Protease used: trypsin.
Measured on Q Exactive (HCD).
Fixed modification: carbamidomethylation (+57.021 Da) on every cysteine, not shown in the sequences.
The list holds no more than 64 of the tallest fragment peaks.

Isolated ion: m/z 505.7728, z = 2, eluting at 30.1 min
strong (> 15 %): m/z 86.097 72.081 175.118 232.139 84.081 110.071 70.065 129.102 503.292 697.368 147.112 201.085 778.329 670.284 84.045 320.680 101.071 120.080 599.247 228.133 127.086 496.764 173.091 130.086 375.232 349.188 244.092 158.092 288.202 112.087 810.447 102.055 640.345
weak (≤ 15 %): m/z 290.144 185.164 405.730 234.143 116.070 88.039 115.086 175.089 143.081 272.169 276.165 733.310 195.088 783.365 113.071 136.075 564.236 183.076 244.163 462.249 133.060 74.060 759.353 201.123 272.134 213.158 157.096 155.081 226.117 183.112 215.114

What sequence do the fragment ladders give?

The precursor, m/z 505.7728 with charge state 2+, has neutral mass 1009.531 Da.

We read the y series from the C-terminus, starting from water plus a proton (19.018):
y1 175.118: +156.100 = R
y2 276.165: +101.047 = T
y3 375.232: +99.067 = V
y4 503.292: +128.060 = Q
y5 640.345: +137.053 = H
y6 697.368: +57.023 = G
y7 810.447: +113.079 = L/I
The last y ion falls 200.09 short of MH+, which corresponds to possibly A + E (order not shown)

The steps fix (200.09 Da)LGHQVTR, where a mass stands for residues that they leave open. L is written for L/I.

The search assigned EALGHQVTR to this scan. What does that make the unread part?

EA weighs 200.080, for the gap of 200.09.
Calculated mass 1009.530 Da; observed 1009.531 Da.

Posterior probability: 99%
Labelled peaks: 72.081 = imm(V) | 74.060 = imm(T) | 84.045 = imm(E-H2O) | 86.097 = imm(L/I) | 101.071 = imm(Q) | 102.055 = a1 | 110.071 = imm(H) | 112.087 = imm(R-NH3) | 158.092 = y1-NH3 | 173.091 = a2 | 175.118 = y1 | 183.076 = b2-H2O | 183.112 = VT-H2O internal | 195.088 = GH internal | 201.085 = b2 | 201.123 = VT internal | 228.133 = QV internal | 276.165 = y2 | 320.680 = y5++ | 349.188 = y6++ | 375.232 = y3 | 405.730 = y7++ | 496.764 = p-H2O++ | 503.292 = y4 | 640.345 = y5 | 697.368 = y6 | 810.447 = y7